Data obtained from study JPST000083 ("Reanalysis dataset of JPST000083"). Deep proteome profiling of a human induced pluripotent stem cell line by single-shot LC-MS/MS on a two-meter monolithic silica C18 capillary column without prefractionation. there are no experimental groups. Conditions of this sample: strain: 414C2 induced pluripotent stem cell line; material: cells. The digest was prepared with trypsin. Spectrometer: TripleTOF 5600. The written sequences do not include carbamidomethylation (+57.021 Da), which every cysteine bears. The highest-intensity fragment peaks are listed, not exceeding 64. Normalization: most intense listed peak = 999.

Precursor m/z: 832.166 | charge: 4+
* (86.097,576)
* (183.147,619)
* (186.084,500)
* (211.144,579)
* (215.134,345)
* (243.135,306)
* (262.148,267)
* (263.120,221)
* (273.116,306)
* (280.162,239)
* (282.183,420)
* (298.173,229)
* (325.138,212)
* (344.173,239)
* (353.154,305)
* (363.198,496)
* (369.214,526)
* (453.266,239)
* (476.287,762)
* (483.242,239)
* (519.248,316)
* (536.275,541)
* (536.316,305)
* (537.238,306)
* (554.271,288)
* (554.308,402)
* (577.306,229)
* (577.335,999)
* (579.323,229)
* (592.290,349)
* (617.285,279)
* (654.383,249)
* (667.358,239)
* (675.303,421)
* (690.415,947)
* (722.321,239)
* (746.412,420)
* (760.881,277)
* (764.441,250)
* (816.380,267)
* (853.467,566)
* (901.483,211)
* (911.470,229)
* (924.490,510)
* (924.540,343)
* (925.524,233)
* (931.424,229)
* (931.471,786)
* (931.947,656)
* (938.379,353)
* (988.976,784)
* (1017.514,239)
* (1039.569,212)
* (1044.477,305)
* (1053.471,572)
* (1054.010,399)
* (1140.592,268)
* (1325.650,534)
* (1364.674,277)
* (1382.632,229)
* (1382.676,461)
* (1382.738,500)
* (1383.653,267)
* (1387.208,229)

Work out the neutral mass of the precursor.
Multiplying (m/z − 1.00728) by 4 gives a neutral mass of 3324.635 Da.

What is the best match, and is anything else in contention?
- GQSPLAPLLETLEDPSASHGGQTDAYLTLTSR, probability 99%

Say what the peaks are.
{"86.097": "immonium L/I", "183.147": "internal PL-CO", "186.084": "b2", "211.144": "internal PL", "243.135": "internal LE", "262.148": "y2", "273.116": "b3", "280.162": "y5-H2O²⁺", "282.183": "internal PLA", "353.154": "internal ASHG", "363.198": "y3", "369.214": "internal SPLA", "476.287": "y4", "536.275": "y15³⁺", "537.238": "internal PSASHG", "577.335": "y5", "690.415": "y6", "746.412": "b8-H2O", "764.441": "b8", "853.467": "y7", "931.471": "y18²⁺", "988.976": "y19²⁺", "1044.477": "y20-H2O²⁺", "1053.471": "y20²⁺", "1140.592": "y10", "1325.650": "y12", "1364.674": "y13-H2O", "1382.676": "y13"}

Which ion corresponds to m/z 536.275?
At m/z 536.275 the ion is y15³⁺, which denotes the last 15 residues (SHGGQTDAYLTLTSR), charge 3+.

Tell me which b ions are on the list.
b2, b3 and b8.

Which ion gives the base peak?
Identity of m/z 577.335: y5 - the last 5 residues (TLTSR), charge 1+.

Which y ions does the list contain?
y2, y3, y4, y5, y6, y7, y10, y12, y13, y15, y18, y19 and y20.